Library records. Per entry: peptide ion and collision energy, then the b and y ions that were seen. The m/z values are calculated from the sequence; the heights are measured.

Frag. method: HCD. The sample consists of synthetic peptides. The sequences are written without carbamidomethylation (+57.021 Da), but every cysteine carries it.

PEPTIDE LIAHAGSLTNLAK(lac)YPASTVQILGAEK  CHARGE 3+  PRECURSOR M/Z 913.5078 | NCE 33
147.113=0.10 [y1]
227.175=0.05 [b2]
276.155=0.05 [y2]
347.193=0.02 [y3]
404.214=0.15 [y4]
435.271=0.04 [b4]
489.772=0.07 [b10++]
506.309=0.07 [b5]
517.298=0.11 [y5]
546.314=0.05 [b11++]
607.343=0.15 [y12++]
630.382=0.11 [y6]
650.362=0.06 [b7]
681.891=0.03 [b13++]
688.875=0.06 [y13++]
758.441=0.13 [y7]
763.446=0.08 [b8]
857.509=0.08 [y8]
864.494=0.08 [b9]
880.993=0.02 [y16++]
958.557=0.07 [y9]
978.537=0.25 [b10]
1045.589=0.23 [y10]
1091.621=0.22 [b11]
1116.626=0.13 [y11]
1162.658=0.50 [b12]
1196.665=0.03 [b23++]
1213.679=1.00 [y12]
1362.774=0.20 [b13]
1376.742=0.20 [y13]
1525.837=0.12 [b14]
1576.858=0.05 [y14]

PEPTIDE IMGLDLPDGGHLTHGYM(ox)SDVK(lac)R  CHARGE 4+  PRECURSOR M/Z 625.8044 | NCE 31
175.119=0.18 [y1]
245.132=0.27 [b2]
302.153=0.25 [b3]
375.235=0.05 [y2]
412.203=0.03 [y6++]
415.237=0.01 [b4]
474.303=0.18 [y3]
493.734=0.01 [y7++]
511.249=0.02 [y12+++]
522.245=0.03 [y8++]
530.256=0.05 [y13+++]
530.264=0.05 [b5]
549.263=0.11 [y14+++]
553.769=0.01 [b11++]
587.606=0.05 [y15+++]
589.330=0.08 [y4]
590.774=0.04 [y9++]
610.311=0.01 [b12++]
619.956=0.62 [y16+++]
641.298=0.05 [y10++]
657.651=0.04 [y17+++]
676.362=0.10 [y5]
695.993=0.03 [y18+++]
697.840=0.04 [y11++]
729.364=0.01 [b14++]
740.401=0.01 [b7]
752.695=0.01 [y20+++]
766.370=0.05 [y12++]
794.880=0.03 [y13++]
796.375=0.02 [y21+++]
823.391=0.36 [y14++]
823.398=0.36 [y6]
880.905=0.20 [y15++]
912.924=0.01 [b17++]
929.431=1.00 [y16++]
985.973=0.09 [y17++]
986.461=0.08 [y7]
1043.483=0.13 [y8]
1043.487=0.13 [y18++]
1100.029=0.01 [y19++]
1106.530=0.01 [b11]
1128.539=0.01 [y20++]
1163.546=0.02 [b21++]
1180.542=0.08 [y9]
1281.589=0.07 [y10]
1394.673=0.01 [y11]
1531.732=0.01 [y12]
1645.775=0.01 [y14]

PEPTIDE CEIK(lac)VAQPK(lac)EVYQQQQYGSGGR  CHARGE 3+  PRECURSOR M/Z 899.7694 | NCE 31
175.119=0.37 [y1]
232.140=0.23 [y2]
289.162=0.40 [y3]
351.678=0.01 [b5++]
362.672=0.04 [y7++]
376.194=0.24 [y4]
433.215=1.00 [y5]
490.731=0.04 [y9++]
499.752=0.05 [b8++]
554.760=0.04 [y10++]
596.279=0.81 [y6]
599.810=0.01 [b9++]
603.281=0.08 [b4]
636.292=0.03 [y11++]
685.826=0.01 [y12++]
724.337=0.72 [y7]
850.405=0.11 [y14++]
852.396=0.73 [y8]
898.932=0.46 [y15++]
980.454=0.83 [y9]
998.480=0.09 [y17++]
1108.513=0.79 [y10]
1262.095=0.02 [b21++]
1271.576=0.80 [y11]
1370.645=0.26 [y12]
1499.687=0.32 [y13]
1796.856=0.04 [y15]

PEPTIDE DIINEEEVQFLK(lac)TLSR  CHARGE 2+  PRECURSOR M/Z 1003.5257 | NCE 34
175.119=0.26 [y1]
229.118=0.67 [b2]
262.151=0.30 [y2]
342.202=0.16 [b3]
375.235=0.18 [y3]
456.245=0.09 [b4]
476.283=0.60 [y4]
585.288=0.19 [b5]
676.399=0.60 [y5]
711.385=0.09 [y11++]
714.330=0.07 [b6]
789.483=0.47 [y6]
843.373=0.18 [b7]
936.551=0.67 [y7]
942.441=0.04 [b8]
1064.610=1.00 [y8]
1292.721=0.59 [y10]
1421.763=0.46 [y11]
1550.806=0.26 [y12]
1664.849=0.33 [y13]

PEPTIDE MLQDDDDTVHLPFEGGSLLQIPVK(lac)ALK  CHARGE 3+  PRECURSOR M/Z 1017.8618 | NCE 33
147.113=0.08 [y1]
245.132=0.18 [b2]
260.197=0.04 [y2]
331.234=0.10 [y3]
373.190=0.06 [b3]
488.217=0.05 [b4]
531.350=0.17 [y4]
603.244=0.02 [b5]
630.419=0.03 [y5]
727.471=1.00 [y6]
840.555=0.30 [y7]
968.614=0.24 [y8]
1081.698=0.24 [y9]
1170.473=0.08 [b10]
1194.782=0.04 [y10]
1281.814=0.02 [y11]
1283.557=0.11 [b11]
1338.836=0.02 [y12]
1395.857=0.05 [y13]
1396.694=0.03 [b25++]
1524.900=0.02 [y14]
1769.021=0.08 [y16]

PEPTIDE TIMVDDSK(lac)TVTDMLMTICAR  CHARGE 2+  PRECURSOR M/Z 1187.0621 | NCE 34
175.119=0.85 [y1]
215.139=1.00 [b2]
246.156=0.17 [y2]
346.180=0.35 [b3]

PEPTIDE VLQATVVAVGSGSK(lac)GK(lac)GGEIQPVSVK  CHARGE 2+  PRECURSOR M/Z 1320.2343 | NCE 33
147.113=0.14 [y1]
333.213=0.30 [y3]
341.218=0.21 [b3]
412.255=0.11 [b4]
529.334=1.00 [y5]
612.372=0.20 [b6]
657.393=0.12 [y6]
711.440=0.24 [b7]
770.477=0.14 [y7]
782.477=0.19 [b8]
956.541=0.18 [y9]
1013.563=0.33 [y10]
1014.552=0.24 [y20++]
1270.700=0.22 [y12]
1758.923=0.24 [y17]